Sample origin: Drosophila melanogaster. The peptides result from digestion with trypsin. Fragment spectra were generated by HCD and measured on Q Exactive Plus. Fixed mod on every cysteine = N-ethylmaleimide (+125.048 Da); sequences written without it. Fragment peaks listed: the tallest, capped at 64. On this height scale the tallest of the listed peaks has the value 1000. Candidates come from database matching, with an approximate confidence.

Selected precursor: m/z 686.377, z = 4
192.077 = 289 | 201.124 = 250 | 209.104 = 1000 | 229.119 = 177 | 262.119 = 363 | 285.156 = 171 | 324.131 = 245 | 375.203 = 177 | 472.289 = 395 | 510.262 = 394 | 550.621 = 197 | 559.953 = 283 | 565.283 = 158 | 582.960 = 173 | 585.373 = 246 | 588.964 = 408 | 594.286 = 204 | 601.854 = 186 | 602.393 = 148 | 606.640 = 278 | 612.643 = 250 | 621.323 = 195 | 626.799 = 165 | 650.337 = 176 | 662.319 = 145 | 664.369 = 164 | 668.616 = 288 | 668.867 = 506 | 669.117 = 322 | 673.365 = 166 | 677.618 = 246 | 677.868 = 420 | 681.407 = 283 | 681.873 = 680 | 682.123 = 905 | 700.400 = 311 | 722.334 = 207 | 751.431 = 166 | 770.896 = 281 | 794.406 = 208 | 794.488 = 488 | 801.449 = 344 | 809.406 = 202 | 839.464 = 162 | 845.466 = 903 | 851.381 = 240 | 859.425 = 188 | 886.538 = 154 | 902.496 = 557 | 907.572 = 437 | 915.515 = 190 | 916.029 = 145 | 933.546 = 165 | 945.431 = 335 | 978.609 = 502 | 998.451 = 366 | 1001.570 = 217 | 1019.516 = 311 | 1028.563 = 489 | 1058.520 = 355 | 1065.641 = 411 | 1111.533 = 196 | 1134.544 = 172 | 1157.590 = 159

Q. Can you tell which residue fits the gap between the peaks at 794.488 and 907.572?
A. They sit 113.084 apart, and that matches leucine or isoleucine (L/I) (residue mass 113.084).

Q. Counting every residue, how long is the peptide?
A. Peptide length = 25 residues.

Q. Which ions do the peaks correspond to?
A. y6 at 681.407, y7 at 794.488, y8 at 907.572, y9 at 978.609, y10 at 1065.641, y11 2+ at 601.854, y14 2+ at 751.431, y17 2+ at 915.515, y19 2+ at 1028.563, y23 3+ at 845.466, y24 4+ at 668.616, b2 at 209.104, b3 at 324.131, b11 2+ at 621.323, b12 2+ at 677.868, b14 2+ at 770.896, b15 3+ at 559.953, b16 3+ at 588.964, b17 3+ at 612.643, b18 3+ at 650.337, b10-NH3 at 1111.533, precursor-H2O 4+ at 681.873, precursor-NH3 4+ at 682.123, int. DL-CO at 201.124, int. DL at 229.119, y24 4+ iso1 at 668.867, y24 4+ iso2 at 669.117

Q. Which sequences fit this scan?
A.
1. AHDLNK(+8)PESQILADHSALLEQLGVK(+8) | 0.99